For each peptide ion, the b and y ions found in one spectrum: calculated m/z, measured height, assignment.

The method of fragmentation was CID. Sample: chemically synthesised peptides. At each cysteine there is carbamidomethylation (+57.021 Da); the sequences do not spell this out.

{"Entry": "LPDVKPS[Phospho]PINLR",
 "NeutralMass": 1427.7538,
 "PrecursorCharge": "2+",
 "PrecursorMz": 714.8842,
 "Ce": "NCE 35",
 "x": [211.144, 288.203, 325.697, 326.171, 390.194, 402.246, 409.196, 425.239, 438.721, 502.768, 514.265, 515.330, 552.302, 553.334, 571.286, 609.816, 612.383, 627.828, 650.387, 658.342, 779.381, 817.386, 876.434, 1004.529, 1027.522, 1103.597, 1141.565, 1218.624, 1254.649],
 "height": [30, 40, 80, 210, 50, 90, 30, 390, 100, 150, 60, 40, 420, 500, 30, 689, 999, 90, 180, 519, 350, 30, 929, 100, 40, 100, 20, 20, 60],
 "label": ["b2", "y2", "b6++", "b3", "y6++", "y3", "b7++", "b4", "y7++", "y8++", "b9++", "y4", "y9++", "b5", "b10++", "y10++", "y5", "b11++", "b6", "y11++", "y6", "b7", "y7", "y8", "b9", "y9", "b10", "y10", "b11"]}

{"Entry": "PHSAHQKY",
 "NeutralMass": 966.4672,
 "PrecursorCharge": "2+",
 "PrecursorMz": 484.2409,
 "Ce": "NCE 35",
 "x": [235.119, 265.627, 310.176, 322.151, 329.656, 393.704, 435.714, 438.235, 530.247, 575.294, 646.331, 658.306, 733.363, 786.401, 870.422],
 "height": [679, 20, 130, 30, 50, 999, 400, 100, 190, 70, 70, 180, 559, 20, 30],
 "label": ["b2", "b5++", "y2", "b3", "b6++", "b7++", "y7++", "y3", "b5", "y4", "y5", "b6", "y6", "b7", "y7"]}

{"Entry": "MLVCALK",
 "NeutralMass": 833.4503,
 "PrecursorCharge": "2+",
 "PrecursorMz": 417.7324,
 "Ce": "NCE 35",
 "x": [147.113, 245.132, 246.136, 260.197, 295.670, 331.234, 344.200, 352.212, 491.265, 504.231, 575.268, 590.333, 688.352, 703.417],
 "height": [70, 310, 40, 90, 30, 30, 60, 10, 150, 40, 30, 999, 50, 190],
 "label": ["y1", "b2", "y4++", "y2", "y5++", "y3", "b3", "y6++", "y4", "b4", "b5", "y5", "b6", "y6"]}

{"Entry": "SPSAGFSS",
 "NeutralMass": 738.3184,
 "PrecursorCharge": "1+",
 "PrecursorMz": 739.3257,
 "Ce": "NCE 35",
 "x": [272.124, 340.150, 343.161, 397.172, 400.183, 468.209, 547.251, 555.241, 634.283, 652.294],
 "height": [22, 22, 98, 54, 152, 119, 999, 185, 565, 76],
 "label": ["b3", "y3", "b4", "y4", "b5", "y5", "b6", "y6", "b7", "y7"]}

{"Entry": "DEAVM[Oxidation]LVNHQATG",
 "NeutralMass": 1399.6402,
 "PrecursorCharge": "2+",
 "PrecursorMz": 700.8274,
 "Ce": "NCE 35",
 "x": [245.077, 248.124, 316.114, 376.183, 415.182, 420.222, 493.740, 513.242, 543.274, 562.218, 577.269, 578.793, 612.788, 627.284, 643.314, 663.311, 675.302, 726.353, 774.370, 839.437, 888.413, 986.472, 1025.472, 1085.541, 1153.531, 1156.578, 1224.568],
 "height": [50, 10, 100, 20, 90, 10, 10, 130, 60, 80, 190, 50, 839, 290, 90, 999, 160, 100, 220, 100, 80, 160, 60, 30, 80, 20, 330],
 "label": ["b2", "y3", "b3", "y4", "b4", "y8++", "y9++", "y5", "y10++", "b5", "b10++", "y11++", "b11++", "y6", "y12++", "b12++", "b6", "y7", "b7", "y8", "b8", "y9", "b9", "y10", "b10", "y11", "b11"]}

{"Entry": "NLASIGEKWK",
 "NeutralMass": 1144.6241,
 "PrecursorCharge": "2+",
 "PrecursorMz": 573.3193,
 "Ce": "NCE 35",
 "x": [228.134, 299.171, 333.192, 380.721, 386.203, 424.237, 459.756, 461.287, 499.287, 500.267, 516.298, 556.309, 590.330, 647.351, 685.352, 760.435, 813.446, 847.467, 918.504, 999.526],
 "height": [310, 200, 110, 20, 70, 40, 460, 130, 30, 10, 180, 110, 60, 549, 50, 250, 70, 829, 999, 140],
 "label": ["b2", "b3", "y2", "y6++", "b4", "y7++", "y8++", "y3", "b5", "b9++", "y9++", "b6", "y4", "y5", "b7", "y6", "b8", "y7", "y8", "b9"]}

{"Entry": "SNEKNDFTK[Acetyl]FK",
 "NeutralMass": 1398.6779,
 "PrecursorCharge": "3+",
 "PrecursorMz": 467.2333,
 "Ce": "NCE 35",
 "x": [147.113, 202.082, 283.171, 294.181, 331.125, 344.648, 356.705, 414.219, 418.183, 459.220, 464.287, 535.287, 553.759, 565.334, 573.263, 599.809, 627.293, 656.830, 688.290, 712.403, 835.358],
 "height": [10, 100, 80, 110, 30, 110, 100, 20, 290, 30, 10, 90, 30, 999, 20, 579, 30, 70, 170, 70, 40],
 "label": ["y1", "b2", "y4++", "y2", "b3", "b6++", "y5++", "y6++", "b7++", "b4", "y3", "y8++", "b9++", "y4", "b5", "y9++", "b10++", "y10++", "b6", "y5", "b7"]}

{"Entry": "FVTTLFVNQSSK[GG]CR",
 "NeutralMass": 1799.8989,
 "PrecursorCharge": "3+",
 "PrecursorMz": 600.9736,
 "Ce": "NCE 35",
 "x": [247.144, 335.150, 348.192, 376.179, 497.230, 546.764, 562.324, 577.287, 620.299, 664.320, 676.841, 709.392, 727.364, 751.352, 777.888, 808.460, 827.422],
 "height": [70, 10, 10, 10, 50, 40, 30, 20, 200, 20, 80, 10, 70, 40, 999, 10, 20],
 "label": ["b2", "y2", "b3", "y5++", "y7++", "y8++", "b5", "y3", "y9++", "y4", "y10++", "b6", "y11++", "y5", "y12++", "b7", "y13++"]}